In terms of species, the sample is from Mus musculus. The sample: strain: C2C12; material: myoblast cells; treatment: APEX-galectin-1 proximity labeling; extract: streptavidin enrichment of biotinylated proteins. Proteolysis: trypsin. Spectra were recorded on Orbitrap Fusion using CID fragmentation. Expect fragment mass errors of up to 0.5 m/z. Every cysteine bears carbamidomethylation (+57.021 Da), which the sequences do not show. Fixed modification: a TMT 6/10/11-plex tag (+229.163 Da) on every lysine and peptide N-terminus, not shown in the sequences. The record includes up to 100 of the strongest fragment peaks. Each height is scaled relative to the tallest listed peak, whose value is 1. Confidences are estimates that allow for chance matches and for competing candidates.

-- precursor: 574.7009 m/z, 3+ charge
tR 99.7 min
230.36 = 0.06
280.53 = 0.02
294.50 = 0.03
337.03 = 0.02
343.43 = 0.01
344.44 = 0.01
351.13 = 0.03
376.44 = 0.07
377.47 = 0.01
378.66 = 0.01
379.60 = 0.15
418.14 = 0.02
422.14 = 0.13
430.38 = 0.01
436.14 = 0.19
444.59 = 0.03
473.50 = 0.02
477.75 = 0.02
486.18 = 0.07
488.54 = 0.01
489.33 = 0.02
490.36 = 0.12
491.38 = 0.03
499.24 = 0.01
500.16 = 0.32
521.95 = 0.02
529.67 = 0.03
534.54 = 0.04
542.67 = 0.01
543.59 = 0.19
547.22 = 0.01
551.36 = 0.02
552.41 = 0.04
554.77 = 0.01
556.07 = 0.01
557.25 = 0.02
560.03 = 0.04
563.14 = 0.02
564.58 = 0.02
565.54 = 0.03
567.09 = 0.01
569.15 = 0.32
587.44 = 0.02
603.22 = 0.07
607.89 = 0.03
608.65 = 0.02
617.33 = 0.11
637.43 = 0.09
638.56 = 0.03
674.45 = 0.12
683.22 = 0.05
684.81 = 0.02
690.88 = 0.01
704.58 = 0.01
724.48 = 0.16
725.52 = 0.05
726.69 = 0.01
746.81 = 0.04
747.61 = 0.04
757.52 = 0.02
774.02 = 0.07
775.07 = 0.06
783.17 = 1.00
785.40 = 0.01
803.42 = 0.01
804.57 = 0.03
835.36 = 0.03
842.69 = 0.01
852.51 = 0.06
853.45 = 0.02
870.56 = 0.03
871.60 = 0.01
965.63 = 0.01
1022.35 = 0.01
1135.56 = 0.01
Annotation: 376.44 y1 +K | 490.36 y2 +N | 637.43 y3 +F | 724.48 y4 +S | 852.51 y5 +Q | 965.63 y6 +I | 587.44 b1 +K | 379.60 b3++ +LG | 870.56 b4 +I | 436.14 b4++ | 500.16 b5++ +Q | 543.59 b6++ +S | 617.33 b7++ +F | 377.47 y1 isotope | 491.38 y2 isotope | 638.56 y3 isotope | 725.52 y4 isotope | 853.45 y5 isotope | 871.60 b4 isotope
Possible sequences:
* KLGIQSFNK [99%]
Modifications: only the fixed ones
Calculated mass: 1721.0808 Da
Precursor mass error: +0.0 ppm
Protein: Hematopoietic progenitor cell antigen CD34 (Cd34, Q64314)
Neutral mass: 1721.081 Da
Order not fixed by the main ion series: L2-G3